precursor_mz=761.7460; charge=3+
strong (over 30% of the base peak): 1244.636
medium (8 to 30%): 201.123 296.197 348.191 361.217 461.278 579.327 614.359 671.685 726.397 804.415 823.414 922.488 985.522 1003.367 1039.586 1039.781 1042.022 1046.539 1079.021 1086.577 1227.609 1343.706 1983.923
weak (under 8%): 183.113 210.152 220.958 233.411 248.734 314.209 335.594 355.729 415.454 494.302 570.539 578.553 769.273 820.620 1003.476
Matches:
- ISLFLTQHVPTLENLDDSIK [strong, 90%]
Mods: none
Formula: C103H167N25O33
Theoretical neutral mass: 2282.2158 Da
Intensity explained: 50%
Backbone bonds with an ion: 7 of 19
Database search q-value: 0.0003
Protein match: Midasin (MDN1, Q12019)
Location: 584-603
Taxon: Saccharomyces cerevisiae
Measured neutral mass: 2282.216 Da
Order not fixed by the main ion series: I1-S2, L5-H8, P10-T11, L12-E13, N14-K20
Fragment annotation:
| m/z | ion |
|---|---|
| 804.415 | y7 |
| 1046.539 | y9 |
| 1244.636 | y11 |
| 1343.706 | y12 |
| 985.522 | y17++ |
| 201.123 | b2 |
| 314.209 | b3 |
| 461.278 | b4 |
| 1039.586 | b9 |
| 1227.609 | y11-NH3 |
| 183.113 | b2-H2O |
| 296.197 | b3-H2O |
| 348.191 | internal-SLF |

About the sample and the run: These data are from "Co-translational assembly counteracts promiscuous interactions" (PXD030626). Taxonomy: Saccharomyces cerevisiae. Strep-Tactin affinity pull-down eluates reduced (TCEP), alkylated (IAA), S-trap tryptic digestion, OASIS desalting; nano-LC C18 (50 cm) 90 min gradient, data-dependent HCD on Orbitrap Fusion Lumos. Conditions of this sample: material: affinity pull-down eluate. The protease used was trypsin. The data come from Orbitrap Fusion Lumos. Charge deconvolution was applied to those fragments whose charge was readable.